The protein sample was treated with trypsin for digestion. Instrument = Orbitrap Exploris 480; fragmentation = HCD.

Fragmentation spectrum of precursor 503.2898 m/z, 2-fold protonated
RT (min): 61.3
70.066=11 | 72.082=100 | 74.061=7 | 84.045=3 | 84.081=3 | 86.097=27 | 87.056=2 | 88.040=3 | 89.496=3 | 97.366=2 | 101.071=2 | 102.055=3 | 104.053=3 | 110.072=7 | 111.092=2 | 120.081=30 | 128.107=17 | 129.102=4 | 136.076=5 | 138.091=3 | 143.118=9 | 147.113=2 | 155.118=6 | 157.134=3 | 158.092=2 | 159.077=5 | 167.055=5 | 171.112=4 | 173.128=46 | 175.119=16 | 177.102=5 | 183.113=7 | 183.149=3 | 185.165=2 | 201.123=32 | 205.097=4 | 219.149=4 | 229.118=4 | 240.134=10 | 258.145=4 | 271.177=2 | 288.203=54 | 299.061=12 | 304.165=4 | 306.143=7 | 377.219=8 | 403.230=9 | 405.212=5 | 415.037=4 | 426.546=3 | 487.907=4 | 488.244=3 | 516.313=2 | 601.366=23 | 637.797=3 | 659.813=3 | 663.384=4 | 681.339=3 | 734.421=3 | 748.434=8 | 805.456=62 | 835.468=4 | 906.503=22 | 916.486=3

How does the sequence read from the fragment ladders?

The neutral mass calculated from the precursor m/z 503.2898 and charge 2+ is 1004.565 Da.

y series, reading in from the C-terminus, initial value water plus a proton (19.018):
y1 175.119: +156.101 = R
y2 288.203: +113.084 = L/I
y3 403.230: +115.027 = D
y5 601.366: +198.136 = a mass that would fit V + V
y6 748.434: +147.068 = F
y7 805.456: +57.022 = G
y8 906.503: +101.047 = T
Last y ion to MH+: 99.07 = V

The b series goes from the N-terminus, and its starting value is a proton (1.007):
b2 201.123: +200.116 = a gap (could be L/I + S, or T + V, in either order)
b3 258.145: +57.022 = G
b4 405.212: +147.067 = F

These singly charged ions give only part of the sequence: VTGF<198.136>DLR. Mass does not tell L from I, so L stands for either.

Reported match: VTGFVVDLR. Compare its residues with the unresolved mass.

VV accounts for the 198.136 gap (calc. 198.137).
Calculated mass 1004.565 Da; observed 1004.565 Da.

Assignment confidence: 99%
Annotated peaks: 72.082 Imm-V | 74.061 Imm-T | 86.097 Imm-L/I | 88.040 Imm-D | 120.081 Imm-F | 158.092 y1-NH3 | 159.077 int. TG | 173.128 a2 | 175.119 y1 | 177.102 int. GF-CO | 183.113 b2-H2O | 201.123 b2 | 205.097 int. GF | 229.118 int. DL | 240.134 b3-H2O | 258.145 b3 | 271.177 y2-NH3 | 288.203 y2 | 304.165 int. GFV | 306.143 int. TGF | 377.219 a4 | 403.230 y3 | 405.212 b4 | 601.366 y5 | 748.434 y6 | 805.456 y7 | 906.503 y8
Probable co-eluting peptide: GITAFIVER, 2+, precursor 503.29. Ions: 171.112 b2 | 516.313 y4 | 663.384 y5 | 734.421 y6 | 835.468 y7